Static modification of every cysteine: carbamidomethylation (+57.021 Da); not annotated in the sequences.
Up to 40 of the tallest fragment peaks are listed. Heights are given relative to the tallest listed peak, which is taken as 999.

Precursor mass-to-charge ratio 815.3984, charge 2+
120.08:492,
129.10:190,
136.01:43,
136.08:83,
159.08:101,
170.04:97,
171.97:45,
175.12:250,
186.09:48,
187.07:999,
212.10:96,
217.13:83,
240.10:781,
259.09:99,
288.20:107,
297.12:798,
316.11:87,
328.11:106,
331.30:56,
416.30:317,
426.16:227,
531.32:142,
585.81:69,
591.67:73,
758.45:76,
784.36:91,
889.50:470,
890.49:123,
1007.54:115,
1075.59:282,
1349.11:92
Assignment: AN(-nh3)AGEESVMNLDKLR
Reliability: 55%
Close rivals: another sequence or form (45%)
What each peak is: y(1) +R = 175.12 | y(2) +L = 288.20 | y(3) +K = 416.30 | y(4) +D = 531.32 | y(6) +NL = 758.45 | y(7) +M = 889.50 | y(9) +SV = 1075.59 | b(3) +AN(-nh3)A = 240.10 | b(4) +G = 297.12 | b(5) +E = 426.16 | a(3) = 212.10 | int. GE-CO = 159.08 | int. GE = 187.07 | int. EE = 259.09 | int. GEE = 316.11

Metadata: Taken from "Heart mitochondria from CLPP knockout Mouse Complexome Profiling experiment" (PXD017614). Organism(s): Mus musculus. Recorded for this sample: material: heart mitochondria; extract: digitonin, BN-PAGE gel slices. The digestion used trypsin. Measured on Q Exactive. These are deconvoluted peaks, so an ion of higher charge, the precursor included, can appear at its 1+ m/z.